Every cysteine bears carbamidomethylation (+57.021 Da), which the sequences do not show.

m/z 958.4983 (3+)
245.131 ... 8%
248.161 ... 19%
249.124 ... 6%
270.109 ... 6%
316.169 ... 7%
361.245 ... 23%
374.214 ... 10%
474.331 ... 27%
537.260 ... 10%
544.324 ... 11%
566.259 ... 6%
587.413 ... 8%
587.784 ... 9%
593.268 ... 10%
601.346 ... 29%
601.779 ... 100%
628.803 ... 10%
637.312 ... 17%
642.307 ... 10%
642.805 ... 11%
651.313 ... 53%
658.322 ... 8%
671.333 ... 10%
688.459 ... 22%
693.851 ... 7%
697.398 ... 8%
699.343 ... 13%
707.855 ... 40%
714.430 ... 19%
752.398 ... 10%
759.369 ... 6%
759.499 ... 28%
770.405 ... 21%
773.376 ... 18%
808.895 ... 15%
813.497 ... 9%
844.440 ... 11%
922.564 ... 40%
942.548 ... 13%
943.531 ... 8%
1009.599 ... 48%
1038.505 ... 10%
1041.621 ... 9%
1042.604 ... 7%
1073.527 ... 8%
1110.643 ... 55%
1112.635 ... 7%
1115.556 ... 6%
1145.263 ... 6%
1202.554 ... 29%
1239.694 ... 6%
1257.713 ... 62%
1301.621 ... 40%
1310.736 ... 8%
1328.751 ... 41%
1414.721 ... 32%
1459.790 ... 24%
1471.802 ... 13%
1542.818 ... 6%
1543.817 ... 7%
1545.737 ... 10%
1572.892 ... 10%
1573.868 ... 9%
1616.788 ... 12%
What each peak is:
245.131  int LM
248.161  y2
249.124  int FT
316.169  int LMA
361.245  y3
474.331  y4
537.260  b9^2+
587.413  y5
593.268  b10-NH3^2+
601.779  b10^2+
642.307  b11-H2O^2+
642.805  b11-NH3^2+
651.313  b11^2+
688.459  y6
697.398  b6
699.343  b12-NH3^2+
707.855  b12^2+
759.499  y7
773.376  b13^2+
808.895  b14^2+
844.440  b7
922.564  y8
1009.599  y9
1110.643  y10
1202.554  b10
1239.694  y11-H2O
1257.713  y11
1301.621  b11
1310.736  y12-H2O
1328.751  y12
1414.721  b12
1459.790  y13
1545.737  b13
1572.892  y14
1616.788  b14
Match: ADLRQLM[Oxidation]DNEVLMAFTSYATIILTK - confident
Mods: oxidation on M7
Elemental formula: C127H209N31O40S2
Calculated monoisotopic mass: 2872.4715 Da
Error: +0.6 ppm
Matched intensity: 74%
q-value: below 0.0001
Protein: Microsomal glutathione S-transferase 1 (Mgst1, Q91VS7)
Protein positions: 2-26
Species: Mus musculus
Neutral mass: 2872.473 Da

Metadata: Sample species: Mus musculus. Experimental condition: material: primary hepatocytes; genotype: liver-specific Cluh knockout. The protein sample was treated with trypsin for digestion. The instrument was Q Exactive, and the fragmentation method was HCD.